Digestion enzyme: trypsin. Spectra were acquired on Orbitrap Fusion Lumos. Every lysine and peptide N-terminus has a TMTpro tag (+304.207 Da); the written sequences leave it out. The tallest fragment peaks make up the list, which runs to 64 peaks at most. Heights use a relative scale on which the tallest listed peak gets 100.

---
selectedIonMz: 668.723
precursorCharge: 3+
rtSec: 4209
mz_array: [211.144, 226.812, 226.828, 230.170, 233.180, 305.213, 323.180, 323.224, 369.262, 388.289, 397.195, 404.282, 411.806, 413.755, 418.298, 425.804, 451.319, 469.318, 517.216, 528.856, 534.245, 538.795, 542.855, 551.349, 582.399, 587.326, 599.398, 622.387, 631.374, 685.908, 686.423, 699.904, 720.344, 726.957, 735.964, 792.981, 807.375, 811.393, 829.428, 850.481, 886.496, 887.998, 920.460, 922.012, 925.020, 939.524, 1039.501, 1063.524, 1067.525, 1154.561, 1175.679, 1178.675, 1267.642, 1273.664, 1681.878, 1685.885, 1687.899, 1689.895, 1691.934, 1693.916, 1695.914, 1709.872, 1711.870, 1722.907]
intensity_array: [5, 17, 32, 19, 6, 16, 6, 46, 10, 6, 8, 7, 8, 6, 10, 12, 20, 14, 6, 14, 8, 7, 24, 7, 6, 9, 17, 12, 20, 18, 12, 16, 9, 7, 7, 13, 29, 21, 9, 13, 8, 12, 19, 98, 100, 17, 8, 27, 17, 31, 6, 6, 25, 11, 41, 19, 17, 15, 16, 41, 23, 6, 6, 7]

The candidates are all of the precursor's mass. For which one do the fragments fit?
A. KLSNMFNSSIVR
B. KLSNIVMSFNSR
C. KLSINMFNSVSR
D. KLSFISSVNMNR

D (KLSFISSVNMNR). Matched b and y ion counts: 6 for A, 6 for B, 6 for C and 15 for D.

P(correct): 0.99
What each peak is:
305.213 intact tag
369.262 b1++
425.804 b2++
469.318 b3++
517.216 y4-NH3
534.245 y4
542.855 b4++
599.398 b5++
686.423 b7++
720.344 y6
726.957 b8-H2O++
735.964 b8++
792.981 b9++
807.375 y7
920.460 y8
1067.525 y9
1154.561 y10
1267.642 y11